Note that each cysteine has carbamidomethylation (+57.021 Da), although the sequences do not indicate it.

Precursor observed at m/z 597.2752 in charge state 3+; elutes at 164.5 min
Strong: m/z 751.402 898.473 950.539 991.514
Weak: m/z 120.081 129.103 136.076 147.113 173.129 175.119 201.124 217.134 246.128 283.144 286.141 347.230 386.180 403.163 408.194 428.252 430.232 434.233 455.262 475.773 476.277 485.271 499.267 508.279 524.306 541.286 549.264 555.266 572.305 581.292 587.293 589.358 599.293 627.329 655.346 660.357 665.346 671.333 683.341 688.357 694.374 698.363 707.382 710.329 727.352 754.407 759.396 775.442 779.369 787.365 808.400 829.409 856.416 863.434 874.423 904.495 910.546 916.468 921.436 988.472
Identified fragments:
- y1 +R, 175.119
- y5, 599.293
- y6 +Q, 727.352
- b3 +THF, 386.180
- b4 +L, 499.267
- b5 +Q, 627.329
- b6 +C, 787.365
- y6-NH3, 710.329
- Imm-F, 120.081
- Imm-Y, 136.076
Rank 1: THFLQCFEQGFYGR [very likely, 90%]
Monoisotopic mass: 1788.8042 Da | Explained intensity: 14% | Bonds covered: 7 of 13 | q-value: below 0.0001 | Source protein: Thioredoxin domain-containing protein (BN1205_017170, B9Q5T1) | Precursor neutral mass: 1788.804 Da | Stretches of unproven order: T1-F3, F7-E8, G10-G13

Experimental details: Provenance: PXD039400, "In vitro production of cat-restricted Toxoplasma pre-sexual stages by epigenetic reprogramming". The study covers Homo sapiens and Toxoplasma gondii RH. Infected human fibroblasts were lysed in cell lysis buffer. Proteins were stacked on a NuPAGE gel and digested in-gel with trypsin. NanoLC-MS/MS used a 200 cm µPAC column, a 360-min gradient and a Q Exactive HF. Sample details: strain: RH AP2XII-1 mAID / AP2XI-2 mAID; material: infected human foreskin fibroblast cells; genotype: AP2XII-1 and AP2XI-2 conditional double knockdown (auxin-inducible degron); treatment: indole-3-acetic acid (AP2 depletion); time: 48 h; medium: DMEM with 10% fetal bovine serum. The proteins had been digested by trypsin. Spectrometer: Q Exactive HF.